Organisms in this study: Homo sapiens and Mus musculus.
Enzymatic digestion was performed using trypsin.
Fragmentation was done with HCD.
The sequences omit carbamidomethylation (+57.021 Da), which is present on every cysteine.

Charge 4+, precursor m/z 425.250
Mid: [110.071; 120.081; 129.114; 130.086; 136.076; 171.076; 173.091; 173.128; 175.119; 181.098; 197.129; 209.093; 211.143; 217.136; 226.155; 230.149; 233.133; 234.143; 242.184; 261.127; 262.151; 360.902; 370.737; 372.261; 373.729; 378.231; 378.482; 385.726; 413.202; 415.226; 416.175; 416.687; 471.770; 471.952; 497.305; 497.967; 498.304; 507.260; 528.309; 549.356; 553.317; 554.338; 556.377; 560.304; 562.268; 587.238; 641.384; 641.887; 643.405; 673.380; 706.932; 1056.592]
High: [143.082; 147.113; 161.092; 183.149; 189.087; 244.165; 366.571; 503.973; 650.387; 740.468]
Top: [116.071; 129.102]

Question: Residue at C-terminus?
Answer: Lysine, K.

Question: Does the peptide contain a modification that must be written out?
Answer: Modifications to report: none.

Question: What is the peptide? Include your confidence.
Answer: STPLSDTKKPSALKPK
Certainty: 99%
Not ruled out: none

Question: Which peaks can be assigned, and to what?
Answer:
- y1-H2O, 129.102
- y1-NH3, 130.086
- y1, 147.113
- a2, 161.092
- b2-H2O, 171.076
- b2, 189.087
- y2-H2O, 226.155
- y2, 244.165
- y10(3+), 366.571
- y7(2+), 370.737
- y3, 372.261
- y14(4+), 378.231
- y14(4+) M+1, 378.482
- PLSD internal, 413.202
- PSALK internal, 497.305
- y14(3+), 503.973
- y10(2+), 549.356
- y5, 556.377
- y12-H2O(2+), 641.384
- y12-H2O(2+) M+1, 641.887
- y12(2+), 650.387
- y13(2+), 706.932
- y7, 740.468